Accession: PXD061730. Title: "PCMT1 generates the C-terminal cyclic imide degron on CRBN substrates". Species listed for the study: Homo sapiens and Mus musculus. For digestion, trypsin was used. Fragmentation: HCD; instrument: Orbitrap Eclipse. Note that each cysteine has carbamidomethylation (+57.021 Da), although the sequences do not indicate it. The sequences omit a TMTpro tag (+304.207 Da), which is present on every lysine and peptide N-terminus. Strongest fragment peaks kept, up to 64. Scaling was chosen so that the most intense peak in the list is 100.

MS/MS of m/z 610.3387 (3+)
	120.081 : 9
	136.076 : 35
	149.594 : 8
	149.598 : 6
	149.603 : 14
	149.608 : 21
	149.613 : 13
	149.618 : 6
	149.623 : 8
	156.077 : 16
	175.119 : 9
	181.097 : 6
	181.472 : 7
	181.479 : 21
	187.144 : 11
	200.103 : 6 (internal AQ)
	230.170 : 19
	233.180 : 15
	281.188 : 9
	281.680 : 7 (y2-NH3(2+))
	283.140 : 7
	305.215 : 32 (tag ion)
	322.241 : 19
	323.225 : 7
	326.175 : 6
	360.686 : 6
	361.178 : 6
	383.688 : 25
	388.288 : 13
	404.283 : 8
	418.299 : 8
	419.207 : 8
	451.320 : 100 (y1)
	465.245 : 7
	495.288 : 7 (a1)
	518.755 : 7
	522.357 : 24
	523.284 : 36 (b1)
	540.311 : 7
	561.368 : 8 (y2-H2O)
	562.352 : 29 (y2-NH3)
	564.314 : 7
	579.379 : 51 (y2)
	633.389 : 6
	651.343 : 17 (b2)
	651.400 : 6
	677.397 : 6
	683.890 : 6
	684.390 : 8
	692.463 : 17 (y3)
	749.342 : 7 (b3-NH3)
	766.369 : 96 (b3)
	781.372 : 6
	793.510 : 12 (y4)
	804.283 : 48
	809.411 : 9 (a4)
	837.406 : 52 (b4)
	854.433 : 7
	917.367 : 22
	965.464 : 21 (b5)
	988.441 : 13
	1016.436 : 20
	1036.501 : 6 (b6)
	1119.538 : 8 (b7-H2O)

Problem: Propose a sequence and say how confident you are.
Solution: W[+31.9898]QDAQATLQK
How sure: probable

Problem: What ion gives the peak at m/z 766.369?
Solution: It is b3 at m/z 766.369: the first 3 residues (WQD), charge 1+.